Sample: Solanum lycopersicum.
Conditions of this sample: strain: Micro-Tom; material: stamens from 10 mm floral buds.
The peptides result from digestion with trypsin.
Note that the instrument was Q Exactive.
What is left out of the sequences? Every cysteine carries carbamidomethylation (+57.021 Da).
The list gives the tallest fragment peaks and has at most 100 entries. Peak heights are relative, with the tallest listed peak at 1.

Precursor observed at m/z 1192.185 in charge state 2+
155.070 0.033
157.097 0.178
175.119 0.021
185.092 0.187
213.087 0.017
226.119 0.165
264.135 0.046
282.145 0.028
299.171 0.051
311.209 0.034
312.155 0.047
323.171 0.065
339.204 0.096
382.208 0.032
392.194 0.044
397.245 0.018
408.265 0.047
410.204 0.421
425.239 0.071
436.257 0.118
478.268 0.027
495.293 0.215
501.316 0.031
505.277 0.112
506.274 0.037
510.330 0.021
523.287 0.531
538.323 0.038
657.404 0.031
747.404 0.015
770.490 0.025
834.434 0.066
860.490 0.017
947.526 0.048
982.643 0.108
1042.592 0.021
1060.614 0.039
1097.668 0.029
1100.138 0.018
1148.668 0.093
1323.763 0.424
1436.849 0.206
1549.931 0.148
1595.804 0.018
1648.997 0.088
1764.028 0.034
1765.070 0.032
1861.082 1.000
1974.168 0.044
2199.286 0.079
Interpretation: SPPQIPDVILPEDIVLGVAAALR
Reliability: near certain
Intensity explained: 94%
Source protein: Reticulon-like protein (LOC101260015, A0A3Q7G2N3)
Residues whose order the peaks leave open: P11-E12, I14-V15, G17-V18, A19-L22
Peaks accounted for: a2 157.097 | y1 175.119 | b2 185.092 | internal PD 213.087 | internal PQ 226.119 | b3-H2O 264.135 | b3 282.145 | internal GVAA 299.171 | internal PDV 312.155 | internal PPQ 323.171 | internal PQI 339.204 | a4 382.208 | b4-H2O 392.194 | b4 410.204 | internal IPDV 425.239 | internal PPQI 436.257 | a5 495.293 | y5 501.316 | b5-H2O 505.277 | b5 523.287 | internal PDVIL 538.323 | y7 657.404 | y8 770.490 | b8 834.434 | b9 947.526 | y10 982.643 | b10-H2O 1042.592 | b10 1060.614 | y11 1097.668 | y21++ 1100.138 | y22++ 1148.668 | y13 1323.763 | y14 1436.849 | y15 1549.931 | y16 1648.997 | y17 1764.028 | y18 1861.082 | y19 1974.168 | y21 2199.286